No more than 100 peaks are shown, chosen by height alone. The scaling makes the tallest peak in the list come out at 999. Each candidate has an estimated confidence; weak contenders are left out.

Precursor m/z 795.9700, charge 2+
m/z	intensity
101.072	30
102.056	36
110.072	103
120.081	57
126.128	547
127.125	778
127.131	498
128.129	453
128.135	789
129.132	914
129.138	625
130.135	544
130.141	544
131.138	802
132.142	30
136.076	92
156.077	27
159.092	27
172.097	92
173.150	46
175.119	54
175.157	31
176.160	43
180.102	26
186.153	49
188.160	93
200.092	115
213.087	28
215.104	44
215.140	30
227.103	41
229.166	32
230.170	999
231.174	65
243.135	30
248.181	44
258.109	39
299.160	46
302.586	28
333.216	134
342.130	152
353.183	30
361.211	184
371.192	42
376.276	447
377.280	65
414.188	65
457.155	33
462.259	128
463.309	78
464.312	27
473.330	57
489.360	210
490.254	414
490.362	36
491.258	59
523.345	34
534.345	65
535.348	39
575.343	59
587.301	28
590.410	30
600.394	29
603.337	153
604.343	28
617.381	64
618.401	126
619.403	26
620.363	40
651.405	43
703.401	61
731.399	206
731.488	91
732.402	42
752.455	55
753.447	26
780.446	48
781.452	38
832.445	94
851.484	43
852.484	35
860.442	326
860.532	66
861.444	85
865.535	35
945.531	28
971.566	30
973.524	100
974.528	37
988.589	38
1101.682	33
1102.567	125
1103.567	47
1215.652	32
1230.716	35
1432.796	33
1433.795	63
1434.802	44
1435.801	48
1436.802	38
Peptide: [+229.1629]-MELQEIQ[+0.9840]LK[+229.1629] (prob. 0.50); or [+229.1629]-MEIQEIQ[+0.9840]LK[+229.1629] (prob. 0.50)
The I/L forms fit the peaks equally well.
Fragment matches for the first candidate:
- 101.07: immonium Q
- 102.06: immonium E
- 126.13: reporter
- 127.13: reporter
- 127.13: reporter
- 128.13: reporter
- 128.14: reporter
- 129.13: reporter
- 129.14: reporter
- 130.14: reporter
- 130.14: reporter
- 131.14: reporter
- 132.14: reporter iso1
- 215.14: int EL-CO
- 230.17: tag ion
- 231.17: tag ion iso1
- 243.14: int EL
- 258.11: int QE
- 333.22: a1
- 353.18: int ELQ-H2O
- 361.21: b1
- 371.19: int ELQ
- 376.28: y1
- 377.28: y1 iso1
- 462.26: a2
- 489.36: y2
- 490.25: b2
- 490.36: y2 iso1
- 491.26: b2 iso1
- 575.34: a3
- 600.39: y3-H2O
- 603.34: b3
- 604.34: b3 iso1
- 618.40: y3
- 619.40: y3 iso1
- 703.40: a4
- 731.40: b4
- 731.49: y4
- 732.40: b4 iso1
- 832.45: a5
- 860.44: b5
- 860.53: y5
- 861.44: b5 iso1
- 945.53: a6
- 971.57: y6-NH3
- 973.52: b6
- 974.53: b6 iso1
- 988.59: y6
- 1101.68: y7
- 1102.57: b7
- 1103.57: b7 iso1
- 1215.65: b8
- 1230.72: y8

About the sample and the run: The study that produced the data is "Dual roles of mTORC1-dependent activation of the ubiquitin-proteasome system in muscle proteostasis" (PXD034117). Origin (species): Mus musculus. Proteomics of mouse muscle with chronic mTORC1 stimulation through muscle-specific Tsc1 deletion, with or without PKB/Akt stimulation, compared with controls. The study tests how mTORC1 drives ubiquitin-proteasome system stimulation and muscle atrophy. Conditions of this sample: material: skeletal muscle. The digesting enzyme was trypsin. MS instrument: Q Exactive HF.